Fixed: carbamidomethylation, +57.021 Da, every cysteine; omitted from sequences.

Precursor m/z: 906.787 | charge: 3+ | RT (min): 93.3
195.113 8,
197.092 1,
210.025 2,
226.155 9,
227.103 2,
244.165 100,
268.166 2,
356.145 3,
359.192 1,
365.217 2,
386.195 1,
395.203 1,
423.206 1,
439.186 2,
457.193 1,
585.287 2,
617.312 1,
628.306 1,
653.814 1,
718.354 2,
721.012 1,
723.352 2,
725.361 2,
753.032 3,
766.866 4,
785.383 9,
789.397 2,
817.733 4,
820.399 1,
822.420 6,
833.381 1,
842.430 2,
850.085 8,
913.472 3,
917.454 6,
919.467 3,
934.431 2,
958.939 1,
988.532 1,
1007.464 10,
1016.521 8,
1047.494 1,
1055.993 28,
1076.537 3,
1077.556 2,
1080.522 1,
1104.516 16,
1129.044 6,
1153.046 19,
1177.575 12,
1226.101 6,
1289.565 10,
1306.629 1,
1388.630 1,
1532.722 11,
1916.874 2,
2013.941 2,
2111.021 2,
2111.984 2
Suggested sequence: VAPPPPPMTAQVPEETYATRPEDPK
ID confidence: 0.99
Close rivals: none
Modified residues: none | Chemical formula: C121H188N30O39S | Monoisotopic mass: 2717.3371 Da | Matched intensity: 57% | Backbone bonds with an ion: 14 of 24 | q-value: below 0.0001 | Source protein: Uncharacterized protein (LtaPh_3633600, A0A640L0U1) | Protein positions: 118-142 | Observed mass: 2717.339 Da
Fragment assignments: 195.113 int(PP) | 226.155 y2-H2O | 227.103 int(PE) | 244.165 y2 | 268.166 b3 | 356.145 int(PEE) | 359.192 y3 | 365.217 b4 | 423.206 int(PPPM) | 457.193 int(PEET) | 585.287 y5 | 617.312 int(PPPPPM) | 653.814 y11++ | 766.866 y13++ | 817.733 y22+++ | 842.430 y7 | 850.085 y23+++ | 913.472 y8 | 1076.537 y9 | 1080.522 y19++ | 1129.044 y20++ | 1177.575 y10 | 1226.101 y22++ | 1306.629 y11 | 1532.722 y13

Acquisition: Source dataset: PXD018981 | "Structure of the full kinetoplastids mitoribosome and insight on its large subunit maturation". Species in the dataset: Leishmania tarentolae and Trypanosoma cruzi cruzi. Enzymatic digestion was performed using trypsin. Mass spectrometer: Q Exactive. Fragmentation method: HCD.